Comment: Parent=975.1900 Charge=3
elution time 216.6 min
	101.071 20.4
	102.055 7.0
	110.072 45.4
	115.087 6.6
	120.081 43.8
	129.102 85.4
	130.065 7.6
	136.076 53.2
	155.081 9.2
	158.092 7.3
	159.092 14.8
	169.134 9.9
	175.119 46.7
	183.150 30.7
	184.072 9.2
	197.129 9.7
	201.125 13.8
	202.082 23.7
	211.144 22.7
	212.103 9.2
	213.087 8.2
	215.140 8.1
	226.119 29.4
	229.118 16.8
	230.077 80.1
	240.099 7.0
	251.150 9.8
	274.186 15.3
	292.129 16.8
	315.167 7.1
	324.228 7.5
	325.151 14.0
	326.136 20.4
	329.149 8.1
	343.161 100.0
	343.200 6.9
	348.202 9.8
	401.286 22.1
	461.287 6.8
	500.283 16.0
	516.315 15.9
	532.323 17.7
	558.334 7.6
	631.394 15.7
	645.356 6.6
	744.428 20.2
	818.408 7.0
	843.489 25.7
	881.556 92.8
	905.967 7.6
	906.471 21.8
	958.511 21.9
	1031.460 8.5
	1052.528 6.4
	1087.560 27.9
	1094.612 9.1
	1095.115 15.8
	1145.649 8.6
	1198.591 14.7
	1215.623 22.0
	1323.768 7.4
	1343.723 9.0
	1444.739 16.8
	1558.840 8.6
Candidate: NDLYQTPLHLAVITKQEDVVEDLLR selected as M+1
ID confidence: highly likely
Other contenders: none close
Modifications: none; Intensity explained: 64%; Cleavages seen: 14 of 24; Protein's organism: Homo sapiens; Order not fixed by the main ion series: N1-D2, Y4-T6, P7-I13
Fragment annotation:
175.119 → y1
401.286 → y3
516.315 → y4
645.356 → y5
744.428 → y6
843.489 → y7
958.511 → y8
1087.560 → y9
1215.623 → y10
1343.723 → y11
1444.739 → y12
1094.612 → y19++
230.077 → b2
343.161 → b3
158.092 → y1-NH3
1198.591 → y10-NH3
325.151 → b3-H2O
326.136 → b3-NH3
202.082 → a2
315.167 → a3
183.150 → int. PL-CO
197.129 → int. IT-H2O
201.125 → int. DL-CO
211.144 → int. PL
215.140 → int. IT
229.118 → int. DL
251.150 → int. LH
292.129 → int. YQ
348.202 → int. PLH
461.287 → int. PLHL
532.323 → int. PLHLA
631.394 → int. PLHLAV
101.071 → immonium Q
102.055 → immonium E
110.072 → immonium H
136.076 → immonium Y
1095.115 → y19++ M+1

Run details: The sample is from Homo sapiens. Enzymatic digestion was performed using trypsin. Fragmentation technique: HCD.